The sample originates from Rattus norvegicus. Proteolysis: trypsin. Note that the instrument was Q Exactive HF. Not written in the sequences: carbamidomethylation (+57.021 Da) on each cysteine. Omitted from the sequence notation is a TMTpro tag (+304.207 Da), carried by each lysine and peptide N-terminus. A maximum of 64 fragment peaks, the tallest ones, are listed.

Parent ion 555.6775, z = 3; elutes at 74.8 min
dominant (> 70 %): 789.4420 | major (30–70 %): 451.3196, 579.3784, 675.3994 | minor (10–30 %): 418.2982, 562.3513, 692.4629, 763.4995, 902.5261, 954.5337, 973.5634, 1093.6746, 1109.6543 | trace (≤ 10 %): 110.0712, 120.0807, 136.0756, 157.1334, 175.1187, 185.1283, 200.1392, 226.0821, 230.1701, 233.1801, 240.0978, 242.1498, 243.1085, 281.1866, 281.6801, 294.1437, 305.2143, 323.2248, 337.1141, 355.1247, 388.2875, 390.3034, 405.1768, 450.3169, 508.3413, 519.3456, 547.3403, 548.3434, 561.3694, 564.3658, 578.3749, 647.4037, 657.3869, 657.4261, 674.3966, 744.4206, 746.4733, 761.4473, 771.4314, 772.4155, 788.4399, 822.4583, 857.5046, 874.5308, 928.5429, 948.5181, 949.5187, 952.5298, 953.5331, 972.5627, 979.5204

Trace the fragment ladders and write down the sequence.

The 3+ precursor ion, m/z 555.6775, has neutral mass 1664.011 Da.

Take water plus a proton (19.018) as the start and read the y series from the C-terminus:
y1 451.3196: +432.3018 = K(+304.21)
y2 579.3784: +128.0588 = Q
y3 692.4629: +113.0845 = L/I
y4 763.4995: +71.0366 = A
Step from the final y ion to the whole peptide (MH+): 901.52 = a gap (residues unknown)

b fragments, read from the N-terminus, starting with one proton (1.007):
b1 418.2982: +417.2909 = L/I with the terminal +304.21
b2 547.3403: +129.0421 = E
b3 675.3994: +128.0591 = Q
b4 789.4420: +114.0426 = N
b5 902.5261: +113.0841 = L/I
b6 973.5634: +71.0373 = A
What is left from the last b ion to MH+ less water: 673.44 = a gap (residues unknown)

The matched peptide is LEQNLALQK, calculated mass 1664.012 Da. Caveat: nothing in these steps tells L from I.

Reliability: near certain
Assignments: 157.1334: internal LA-CO, 185.1283: internal LA, 242.1498: internal LQ, 243.1085: internal QN, 281.6801: y2-NH3 2+, 305.2143: intact tag, 390.3034: a1, 418.2982: b1, 451.3196: y1, 519.3456: a2, 547.3403: b2, 561.3694: y2-H2O, 562.3513: y2-NH3, 579.3784: y2, 647.4037: a3, 657.3869: b3-H2O, 675.3994: b3, 692.4629: y3, 746.4733: y4-NH3, 761.4473: a4, 763.4995: y4, 771.4314: b4-H2O, 772.4155: b4-NH3, 789.4420: b4, 874.5308: a5, 902.5261: b5, 973.5634: b6